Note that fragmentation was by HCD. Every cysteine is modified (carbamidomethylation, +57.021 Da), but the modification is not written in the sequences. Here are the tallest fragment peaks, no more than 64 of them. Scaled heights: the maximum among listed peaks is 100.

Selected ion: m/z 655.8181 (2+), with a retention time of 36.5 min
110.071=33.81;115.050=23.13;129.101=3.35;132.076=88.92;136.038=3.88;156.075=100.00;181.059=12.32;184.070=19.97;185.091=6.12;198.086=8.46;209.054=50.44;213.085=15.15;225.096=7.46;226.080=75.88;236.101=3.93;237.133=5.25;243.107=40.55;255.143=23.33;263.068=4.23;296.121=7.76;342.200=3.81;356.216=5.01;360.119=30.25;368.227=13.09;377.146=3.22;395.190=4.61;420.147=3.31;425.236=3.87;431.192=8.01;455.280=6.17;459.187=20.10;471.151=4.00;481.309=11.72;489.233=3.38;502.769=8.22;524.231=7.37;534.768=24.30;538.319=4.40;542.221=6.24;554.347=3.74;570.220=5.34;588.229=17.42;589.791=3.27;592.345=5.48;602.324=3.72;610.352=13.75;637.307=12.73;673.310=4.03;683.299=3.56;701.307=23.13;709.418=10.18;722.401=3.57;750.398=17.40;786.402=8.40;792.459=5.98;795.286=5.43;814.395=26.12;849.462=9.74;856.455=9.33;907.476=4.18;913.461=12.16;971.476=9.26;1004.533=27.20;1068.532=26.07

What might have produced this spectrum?
NQPDM(ox)VELLVH (confidence 0.99)

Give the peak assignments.
156.075 → y1
226.080 → b2-NH3
243.107 → b2
110.071 → imm H
360.119 → internal PDM(ox)
1004.533 → y9-CH4SO
1068.532 → y9
534.768 → y9++
255.143 → y2
701.307 → internal PDM(ox)VEL
459.187 → internal PDM(ox)V
588.229 → internal PDM(ox)VE
213.085 → internal PD
610.352 → y5
368.227 → y3
481.309 → y4
709.418 → y6
856.455 → y7
971.476 → y8
502.769 → y9-CH4SO++
225.096 → b2-H2O
455.280 → internal VELL
185.091 → internal PD-CO
792.459 → y7-CH4SO
592.345 → y5-H2O
237.133 → y2-H2O
356.216 → internal ELL
263.068 → internal DM(ox)
907.476 → y8-CH4SO
342.200 → internal VEL
489.233 → internal M(ox)VEL
589.791 → y10-H2O++

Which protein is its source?
Ankyrin repeat and SOCS box protein 6 (ASB6, Q9NWX5), residues 114 to 124.